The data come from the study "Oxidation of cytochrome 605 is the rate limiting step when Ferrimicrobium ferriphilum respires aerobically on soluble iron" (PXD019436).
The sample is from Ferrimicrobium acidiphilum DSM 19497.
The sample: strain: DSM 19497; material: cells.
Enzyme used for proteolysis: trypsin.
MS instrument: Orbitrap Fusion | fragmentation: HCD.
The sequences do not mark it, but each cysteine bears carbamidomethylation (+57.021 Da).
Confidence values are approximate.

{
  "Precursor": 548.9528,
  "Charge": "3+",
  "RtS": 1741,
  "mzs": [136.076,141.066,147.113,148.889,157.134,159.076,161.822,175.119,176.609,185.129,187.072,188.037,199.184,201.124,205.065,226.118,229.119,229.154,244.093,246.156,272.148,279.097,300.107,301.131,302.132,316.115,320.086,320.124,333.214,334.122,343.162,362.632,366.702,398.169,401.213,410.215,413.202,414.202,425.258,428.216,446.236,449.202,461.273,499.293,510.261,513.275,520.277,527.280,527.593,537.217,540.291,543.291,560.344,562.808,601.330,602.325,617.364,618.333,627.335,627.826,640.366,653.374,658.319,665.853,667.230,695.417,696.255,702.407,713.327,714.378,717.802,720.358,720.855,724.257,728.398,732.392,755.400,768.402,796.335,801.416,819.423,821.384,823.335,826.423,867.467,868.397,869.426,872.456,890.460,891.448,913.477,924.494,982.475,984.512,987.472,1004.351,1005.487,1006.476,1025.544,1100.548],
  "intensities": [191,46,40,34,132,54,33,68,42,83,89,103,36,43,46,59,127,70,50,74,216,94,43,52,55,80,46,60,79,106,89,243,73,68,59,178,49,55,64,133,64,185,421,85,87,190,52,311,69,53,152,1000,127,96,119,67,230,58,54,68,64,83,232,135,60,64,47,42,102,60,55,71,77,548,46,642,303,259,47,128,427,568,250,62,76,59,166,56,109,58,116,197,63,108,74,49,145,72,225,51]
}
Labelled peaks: 147.113 is y1, 333.214 is y3, 461.273 is y5, 560.344 is y6, 617.364 is y7, 732.392 is y8, 366.702 is y8++, 819.423 is y9, 410.215 is y9++, 890.460 is y10, 1005.487 is y11, 185.129 is b2, 428.216 is b4, 527.280 is b5, 640.366 is b6, 755.400 is b7, 229.154 is y2-NH3, 714.378 is y8-H2O, 801.416 is y9-H2O, 401.213 is y9-H2O++, 872.456 is y10-H2O, 987.472 is y11-H2O, 510.261 is b5-NH3, 157.134 is a2, 343.162 is NEV internal, 414.202 is ANEV internal
Sequence: LANEVLDASN(deam)GVGASVK
Probability correct: 99%
Competing matches: n/a
Modifications: deamidation on N10 | Elemental formula: C69H117N19O27 | Precursor mass error: -0.0 ppm | Matched intensity: 33% | From protein: Small ribosomal subunit protein uS7 (rpsG, A0A0D8FWS8) | Protein positions: 120-136 | Species: Ferrimicrobium acidiphilum | Observed mass: 1643.837 Da | Residues whose order the peaks leave open: L1-A2, N3-E4, G13-A14, S15-V16